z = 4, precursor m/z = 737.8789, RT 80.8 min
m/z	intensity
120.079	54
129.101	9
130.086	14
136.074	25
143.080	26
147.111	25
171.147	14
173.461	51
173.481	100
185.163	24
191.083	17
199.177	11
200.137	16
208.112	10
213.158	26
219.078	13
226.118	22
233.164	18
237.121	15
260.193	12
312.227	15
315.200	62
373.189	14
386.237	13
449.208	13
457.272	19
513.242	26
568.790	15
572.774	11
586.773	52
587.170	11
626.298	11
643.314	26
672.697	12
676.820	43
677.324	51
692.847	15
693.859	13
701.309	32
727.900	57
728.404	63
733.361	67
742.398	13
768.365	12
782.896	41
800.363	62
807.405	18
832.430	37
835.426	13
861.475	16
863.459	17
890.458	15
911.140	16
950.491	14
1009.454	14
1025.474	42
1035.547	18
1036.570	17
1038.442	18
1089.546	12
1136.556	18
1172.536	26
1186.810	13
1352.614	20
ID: SMGGRPDVPQFLVVITDGEAHDAVAAPAK
Chance of being right: 99%
Other candidates: none
PTMs: none; Theoretical neutral mass: 2947.4862 Da; Share of listed intensity explained: 59%; Bond coverage: 17 of 28; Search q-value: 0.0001; Species: Labeo rohita; Neutral mass: 2947.486 Da; Order taken from the database: S1-M2, G3-V8, G18-E19, A20-H21, D22-V24, P27-A28
Explained peaks:
immonium F: 120.079
y1-H2O: 129.101
y1-NH3: 130.086
internal AA: 143.080
y1: 147.111
internal LV-CO: 185.163
a2: 191.083
y2-H2O: 200.137
internal LV: 213.158
b2: 219.078
internal PQ: 226.118
internal LVV: 312.227
y3: 315.200
y4: 386.237
b9²⁺: 449.208
y5: 457.272
b10²⁺: 513.242
y12²⁺: 568.790
b11²⁺: 586.773
y13²⁺: 626.298
b12²⁺: 643.314
y14²⁺: 676.820
y14²⁺ 13C: 677.324
b13²⁺: 692.847
y15²⁺: 733.361
y8: 742.398
y16²⁺: 782.896
b8: 800.363
y17²⁺: 832.430
y10: 950.491
b10: 1025.474
y12: 1136.556
b11: 1172.536
y14: 1352.614

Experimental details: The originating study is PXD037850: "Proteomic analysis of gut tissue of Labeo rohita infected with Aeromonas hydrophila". This one is from Labeo rohita. Experimental condition: material: intestine tissue; treatment: vehicle (PBS injection); time: 48 hours post infection. The enzyme used for digestion was trypsin. For these measurements the instrument was Orbitrap Fusion and fragmentation was done by HCD.